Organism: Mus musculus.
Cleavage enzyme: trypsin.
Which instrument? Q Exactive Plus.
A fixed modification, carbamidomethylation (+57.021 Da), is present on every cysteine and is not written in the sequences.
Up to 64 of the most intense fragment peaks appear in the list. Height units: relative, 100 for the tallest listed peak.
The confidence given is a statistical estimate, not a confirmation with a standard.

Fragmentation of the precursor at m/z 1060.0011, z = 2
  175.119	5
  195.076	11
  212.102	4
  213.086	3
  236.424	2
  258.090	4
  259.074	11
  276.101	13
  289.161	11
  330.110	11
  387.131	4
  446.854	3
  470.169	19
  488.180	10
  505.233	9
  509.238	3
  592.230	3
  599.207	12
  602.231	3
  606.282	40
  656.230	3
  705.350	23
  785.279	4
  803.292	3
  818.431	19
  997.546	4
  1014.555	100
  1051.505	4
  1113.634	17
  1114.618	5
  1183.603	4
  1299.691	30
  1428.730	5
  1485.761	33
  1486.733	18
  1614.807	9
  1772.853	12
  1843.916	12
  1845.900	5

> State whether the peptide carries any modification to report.
Modified: yes (oxidation on M2).

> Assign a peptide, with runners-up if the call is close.
#1 QM[Oxidation]AGTEGEGEVPVLVTSENR (prob. 99%)

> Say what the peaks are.
mz,ion
175.12,y1
212.10,b2-CH4SO
258.09,b2-H2O
259.07,b2-NH3
276.10,b2
289.16,y2
330.11,b3-NH3
387.13,b4-NH3
488.18,b5-NH3
505.23,y4
606.28,y5
705.35,y6
803.29,b8-NH3
818.43,y7
1014.56,y9
1113.63,y10
1299.69,y12
1428.73,y13
1485.76,y14
1614.81,y15
1772.85,y17
1843.92,y18

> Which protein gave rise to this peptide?
Ankyrin-2 (Ank2, Q8C8R3), residues 2598 to 2617.

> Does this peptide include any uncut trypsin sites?
No missed sites.

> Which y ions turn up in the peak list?
y1, y2, y4, y5, y6, y7, y9, y10, y12, y13, y14, y15, y17 and y18.

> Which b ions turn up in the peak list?
b2.